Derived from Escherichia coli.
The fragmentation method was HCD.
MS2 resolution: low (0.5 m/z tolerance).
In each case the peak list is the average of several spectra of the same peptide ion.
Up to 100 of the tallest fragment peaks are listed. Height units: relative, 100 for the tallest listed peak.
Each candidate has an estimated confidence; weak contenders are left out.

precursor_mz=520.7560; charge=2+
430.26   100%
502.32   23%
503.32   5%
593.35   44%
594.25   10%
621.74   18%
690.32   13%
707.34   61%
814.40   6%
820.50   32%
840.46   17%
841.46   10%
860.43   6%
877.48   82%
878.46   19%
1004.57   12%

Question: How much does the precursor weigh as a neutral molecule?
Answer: 1039.497 Da, found by subtracting 1.00728 from the m/z and multiplying the difference by 2.

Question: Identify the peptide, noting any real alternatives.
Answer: YGLNYPDAK
Match confidence: 99%
Alternative assignments: none close

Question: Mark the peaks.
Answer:
430.26: y4
593.35: y5
690.32: b6-H2O or y6-NH3
707.34: y6
820.50: y7
860.43: y8-NH3
877.48: y8
878.46: y8 M+1